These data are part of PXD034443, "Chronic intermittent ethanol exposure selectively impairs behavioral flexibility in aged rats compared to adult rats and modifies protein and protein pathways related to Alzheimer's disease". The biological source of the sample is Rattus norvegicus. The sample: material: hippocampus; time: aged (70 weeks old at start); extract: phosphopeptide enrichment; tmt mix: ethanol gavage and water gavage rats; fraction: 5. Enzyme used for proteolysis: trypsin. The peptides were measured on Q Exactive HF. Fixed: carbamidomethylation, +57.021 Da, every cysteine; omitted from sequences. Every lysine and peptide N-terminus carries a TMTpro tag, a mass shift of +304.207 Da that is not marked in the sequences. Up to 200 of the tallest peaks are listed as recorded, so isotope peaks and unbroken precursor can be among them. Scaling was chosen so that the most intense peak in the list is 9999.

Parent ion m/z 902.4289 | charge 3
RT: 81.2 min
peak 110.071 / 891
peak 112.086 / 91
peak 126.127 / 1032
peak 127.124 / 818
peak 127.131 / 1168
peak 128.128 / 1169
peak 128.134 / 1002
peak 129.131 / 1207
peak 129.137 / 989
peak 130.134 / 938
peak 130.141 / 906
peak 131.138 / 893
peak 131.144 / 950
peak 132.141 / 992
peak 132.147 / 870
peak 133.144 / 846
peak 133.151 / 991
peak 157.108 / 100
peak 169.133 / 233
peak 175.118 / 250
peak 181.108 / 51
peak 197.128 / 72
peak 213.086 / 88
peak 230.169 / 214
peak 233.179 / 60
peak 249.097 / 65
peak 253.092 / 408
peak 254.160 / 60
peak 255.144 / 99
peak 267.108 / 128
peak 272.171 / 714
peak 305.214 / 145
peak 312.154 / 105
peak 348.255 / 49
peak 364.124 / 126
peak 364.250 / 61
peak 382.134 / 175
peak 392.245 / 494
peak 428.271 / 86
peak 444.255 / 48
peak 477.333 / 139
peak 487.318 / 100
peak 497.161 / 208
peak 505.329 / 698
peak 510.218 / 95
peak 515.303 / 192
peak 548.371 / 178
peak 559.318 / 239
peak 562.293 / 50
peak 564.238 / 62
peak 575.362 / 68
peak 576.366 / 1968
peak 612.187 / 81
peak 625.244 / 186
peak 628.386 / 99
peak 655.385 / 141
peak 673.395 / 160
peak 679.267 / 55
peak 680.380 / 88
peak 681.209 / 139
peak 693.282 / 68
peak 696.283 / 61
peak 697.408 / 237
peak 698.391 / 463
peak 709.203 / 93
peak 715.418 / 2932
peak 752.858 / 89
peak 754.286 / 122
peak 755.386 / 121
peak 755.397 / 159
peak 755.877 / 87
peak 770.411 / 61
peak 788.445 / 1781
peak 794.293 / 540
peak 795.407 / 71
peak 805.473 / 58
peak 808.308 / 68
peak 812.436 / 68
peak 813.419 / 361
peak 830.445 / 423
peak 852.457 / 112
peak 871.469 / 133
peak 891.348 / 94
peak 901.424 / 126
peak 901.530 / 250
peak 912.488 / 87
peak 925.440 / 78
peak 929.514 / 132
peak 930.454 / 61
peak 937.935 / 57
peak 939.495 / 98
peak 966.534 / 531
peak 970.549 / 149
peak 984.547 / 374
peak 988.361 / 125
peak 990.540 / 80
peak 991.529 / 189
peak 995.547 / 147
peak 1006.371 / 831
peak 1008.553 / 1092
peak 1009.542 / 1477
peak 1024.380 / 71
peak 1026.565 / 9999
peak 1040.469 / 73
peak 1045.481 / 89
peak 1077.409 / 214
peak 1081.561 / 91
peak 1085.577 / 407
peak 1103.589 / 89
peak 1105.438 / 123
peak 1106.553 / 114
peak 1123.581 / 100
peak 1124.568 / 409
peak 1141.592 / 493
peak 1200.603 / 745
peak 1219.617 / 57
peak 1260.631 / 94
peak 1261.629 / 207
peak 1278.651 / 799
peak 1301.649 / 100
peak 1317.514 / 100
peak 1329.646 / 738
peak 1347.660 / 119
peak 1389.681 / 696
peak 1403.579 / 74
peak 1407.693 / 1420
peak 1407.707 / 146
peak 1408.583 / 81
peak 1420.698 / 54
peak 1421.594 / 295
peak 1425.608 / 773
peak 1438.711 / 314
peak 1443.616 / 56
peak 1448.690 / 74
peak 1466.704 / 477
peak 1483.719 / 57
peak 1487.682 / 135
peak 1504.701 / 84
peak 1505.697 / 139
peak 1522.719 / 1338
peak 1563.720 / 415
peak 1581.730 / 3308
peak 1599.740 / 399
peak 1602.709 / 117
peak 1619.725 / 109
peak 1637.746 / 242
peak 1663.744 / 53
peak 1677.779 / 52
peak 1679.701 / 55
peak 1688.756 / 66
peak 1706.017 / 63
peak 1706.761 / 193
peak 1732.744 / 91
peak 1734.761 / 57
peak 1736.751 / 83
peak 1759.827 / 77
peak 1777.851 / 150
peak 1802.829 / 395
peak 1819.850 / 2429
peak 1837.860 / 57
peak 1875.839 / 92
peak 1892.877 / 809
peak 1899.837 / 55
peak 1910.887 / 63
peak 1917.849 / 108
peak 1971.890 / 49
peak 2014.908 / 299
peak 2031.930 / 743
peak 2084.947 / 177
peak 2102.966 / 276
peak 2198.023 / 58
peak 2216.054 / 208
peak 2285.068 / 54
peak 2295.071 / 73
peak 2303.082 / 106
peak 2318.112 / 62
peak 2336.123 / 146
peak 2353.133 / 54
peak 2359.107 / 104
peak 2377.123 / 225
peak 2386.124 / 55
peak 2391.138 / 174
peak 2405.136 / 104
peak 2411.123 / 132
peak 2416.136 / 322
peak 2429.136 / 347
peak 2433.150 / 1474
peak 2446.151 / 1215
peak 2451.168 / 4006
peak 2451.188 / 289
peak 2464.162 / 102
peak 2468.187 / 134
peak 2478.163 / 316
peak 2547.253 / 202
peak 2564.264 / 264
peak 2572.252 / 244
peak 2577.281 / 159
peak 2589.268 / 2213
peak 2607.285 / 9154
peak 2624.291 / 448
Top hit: SLAPDLS(ph)DDEHDPVDSISRPR
How sure: 99%
Close rivals: none
Calculated mass: 2704.2666 Da; Mass error: -0.6 ppm; Matched intensity: 63%; Precursor neutral mass: 2704.265 Da; Residues the ladder does not order: P4-D5, L6-S7
Annotated peaks: 110.071 Imm-H | 112.086 Imm-R-NH3 | 126.127 reporter ion | 127.124 reporter ion | 127.131 reporter ion | 128.128 reporter ion | 128.134 reporter ion | 129.131 reporter ion | 129.137 reporter ion | 130.134 reporter ion | 130.141 reporter ion | 131.138 reporter ion | 131.144 reporter ion | 132.141 reporter ion | 132.147 reporter ion | 133.144 reporter ion | 133.151 reporter ion | 157.108 y1-H2O | 169.133 PV-CO internal | 175.118 y1 | 197.128 PV internal | 213.086 PD internal | 249.097 EH-H2O internal | 253.092 HD internal | 254.160 y2-H2O | 255.144 y2-NH3 | 267.108 EH internal | 272.171 y2 | 305.214 cleaved tag | 312.154 DPV internal | 364.124 DEH-H2O internal | 364.250 a1 | 382.134 DEH internal | 392.245 b1 | 428.271 y3 | 444.255 SISR internal | 477.333 a2 | 487.318 b2-H2O | 497.161 DDEH internal | 505.329 b2 | 515.303 y4 | 548.371 a3 | 562.293 y10-H2O^2 | 576.366 b3 | 628.386 y5 | 697.408 y6-H2O | 698.391 y6-NH3 | 715.418 y6 | 752.858 y13-H2O^2 | 788.445 b5 | 812.436 y7-H2O | 813.419 y7-NH3 | 830.445 y7 | 912.488 y8-NH3 | 929.514 y8 | 970.549 b7-H3PO4 | 1008.553 y9-H2O | 1009.542 y9-NH3 | 1026.565 y9 | 1085.577 b8-H3PO4 | 1123.581 y10-H2O | 1124.568 y10-NH3 | 1141.592 y10 | 1200.603 b9-H3PO4 | 1260.631 y11-H2O | 1261.629 y11-NH3 | 1278.651 y11 | 1329.646 b10-H3PO4 | 1389.681 y12-H2O | 1407.693 y12 | 1466.704 b11-H3PO4 | 1504.701 y13-H2O | 1505.697 y13-NH3 | 1522.719 y13 | 1581.730 b12-H3PO4 | 1619.725 y14-H2O | 1637.746 y14 | 1679.701 b12 | 1706.761 y15-H3PO4 | 1777.851 b14-H3PO4 | 1819.850 y16-H3PO4 | 1875.839 b14 | 1892.877 b15-H3PO4 | 2031.930 y18-H3PO4 | 2102.966 y19-H3PO4 | 2216.054 y20-H3PO4 | 2336.123 b19-H3PO4